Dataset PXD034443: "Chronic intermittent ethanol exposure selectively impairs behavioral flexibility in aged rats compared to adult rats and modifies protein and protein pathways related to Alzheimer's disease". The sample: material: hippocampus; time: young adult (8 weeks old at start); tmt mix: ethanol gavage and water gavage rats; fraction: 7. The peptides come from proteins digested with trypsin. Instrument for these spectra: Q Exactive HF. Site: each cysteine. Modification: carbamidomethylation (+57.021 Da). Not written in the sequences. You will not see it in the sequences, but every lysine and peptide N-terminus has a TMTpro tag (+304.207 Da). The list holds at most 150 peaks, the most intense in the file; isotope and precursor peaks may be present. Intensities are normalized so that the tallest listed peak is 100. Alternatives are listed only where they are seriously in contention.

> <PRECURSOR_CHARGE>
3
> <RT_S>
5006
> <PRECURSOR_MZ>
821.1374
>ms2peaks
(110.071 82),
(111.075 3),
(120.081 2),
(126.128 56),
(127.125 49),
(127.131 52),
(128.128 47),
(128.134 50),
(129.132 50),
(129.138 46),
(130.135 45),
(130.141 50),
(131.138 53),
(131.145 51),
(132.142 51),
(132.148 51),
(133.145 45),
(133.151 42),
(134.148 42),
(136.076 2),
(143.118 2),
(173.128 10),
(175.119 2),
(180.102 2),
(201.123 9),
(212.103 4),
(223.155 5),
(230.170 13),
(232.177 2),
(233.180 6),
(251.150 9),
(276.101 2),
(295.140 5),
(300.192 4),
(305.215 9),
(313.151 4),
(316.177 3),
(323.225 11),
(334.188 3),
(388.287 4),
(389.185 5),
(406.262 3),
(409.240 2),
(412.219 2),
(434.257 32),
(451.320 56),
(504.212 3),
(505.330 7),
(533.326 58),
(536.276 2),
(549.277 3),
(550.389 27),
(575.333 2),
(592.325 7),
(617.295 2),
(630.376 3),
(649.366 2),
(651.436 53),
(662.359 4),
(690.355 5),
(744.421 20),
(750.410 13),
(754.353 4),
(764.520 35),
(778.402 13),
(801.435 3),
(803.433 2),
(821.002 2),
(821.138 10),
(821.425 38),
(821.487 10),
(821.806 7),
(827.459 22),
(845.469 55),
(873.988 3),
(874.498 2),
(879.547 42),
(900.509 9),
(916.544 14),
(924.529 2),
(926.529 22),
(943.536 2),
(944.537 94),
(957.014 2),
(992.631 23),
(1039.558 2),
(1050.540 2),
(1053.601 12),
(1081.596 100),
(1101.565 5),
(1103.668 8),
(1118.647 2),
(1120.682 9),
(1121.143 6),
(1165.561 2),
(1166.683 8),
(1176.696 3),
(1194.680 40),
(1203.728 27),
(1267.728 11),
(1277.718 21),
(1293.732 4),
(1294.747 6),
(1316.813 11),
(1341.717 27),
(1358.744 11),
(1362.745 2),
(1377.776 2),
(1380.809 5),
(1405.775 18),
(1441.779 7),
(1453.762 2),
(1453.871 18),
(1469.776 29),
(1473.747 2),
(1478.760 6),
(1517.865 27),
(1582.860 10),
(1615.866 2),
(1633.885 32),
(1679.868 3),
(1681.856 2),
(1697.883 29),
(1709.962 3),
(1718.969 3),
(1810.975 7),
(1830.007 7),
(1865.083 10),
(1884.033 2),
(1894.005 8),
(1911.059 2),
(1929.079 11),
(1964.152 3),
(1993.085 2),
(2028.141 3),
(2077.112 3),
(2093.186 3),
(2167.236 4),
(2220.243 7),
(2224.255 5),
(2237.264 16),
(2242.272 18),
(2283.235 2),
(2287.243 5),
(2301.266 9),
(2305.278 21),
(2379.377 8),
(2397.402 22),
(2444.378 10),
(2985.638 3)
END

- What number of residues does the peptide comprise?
  It has 16 residues.

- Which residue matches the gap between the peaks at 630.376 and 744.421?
  The step is 114.045; asparagine (N) has residue mass 114.043 and matches it.

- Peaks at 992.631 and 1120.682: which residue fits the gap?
  Delta = 128.051; match: glutamine (Q) (residue mass 128.059).

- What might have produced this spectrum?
  EVPNTVHLM(+15.99)QLDITVK
Match confidence: 99%
Next best: none

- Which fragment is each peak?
  imm(H): 110.071
imm(H) isotope: 111.075
reporter: 126.128
reporter: 127.125
reporter: 127.131
reporter: 128.128
reporter: 128.134
reporter: 129.132
reporter: 129.138
reporter: 130.135
reporter: 130.141
reporter: 131.138
reporter: 131.145
reporter: 132.142
reporter: 132.148
reporter: 133.145
reporter: 133.151
reporter: 134.148
int. TV-CO: 173.128
int. TV: 201.123
int. PN: 212.103
int. HL-CO: 223.155
int. HL: 251.150
int. M(+15.99)Q: 276.101
int. PNT-H2O: 295.140
intact tag: 305.215
int. PNT: 313.151
int. LM(+15.99)Q: 389.185
a1: 406.262
int. VPNT: 412.219
b1: 434.257
y1: 451.320
int. M(+15.99)QLD: 504.212
a2: 505.330
b2: 533.326
int. PNTVH: 549.277
y2: 550.389
b3: 630.376
y3: 651.436
b9-H2O++: 662.359
b4: 744.421
y4: 764.520
p+++: 821.138
b5-H2O: 827.459
b5: 845.469
y5: 879.547
a6: 916.544
b6-H2O: 926.529
b6: 944.537
y6: 992.631
a7: 1053.601
b7: 1081.596
y7-NH3: 1103.668
y7: 1120.682
a8: 1166.683
b8: 1194.680
y8-CH4SO: 1203.728
y8: 1267.728
b9-CH4SO: 1277.718
y9-CH4SO: 1316.813
b9: 1341.717
y9: 1380.809
b10-CH4SO: 1405.775
a10: 1441.779
y10-CH4SO: 1453.871
b10: 1469.776
y10: 1517.865
b11: 1582.860
b12-CH4SO: 1633.885
b12-H2O: 1679.868
b12: 1697.883
b13: 1810.975
y14-CH4SO: 1865.083
b14-H2O: 1894.005
y14-H2O: 1911.059
y14: 1929.079
y15-CH4SO: 1964.152
b15-H2O: 1993.085
y15: 2028.141

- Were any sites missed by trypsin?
  Count: 0.

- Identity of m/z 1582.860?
  The m/z 1582.860 peak is b11, meaning the first 11 residues (EVPNTVHLMQL), charge 1+.

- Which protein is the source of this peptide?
  NADH dehydrogenase [ubiquinone] 1 alpha subcomplex subunit 6 (Ndufa6, D4A3V2), residues 44 to 59.

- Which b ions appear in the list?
  b1, b2, b3, b4, b5, b6, b7, b8, b9, b10, b11, b12 and b13.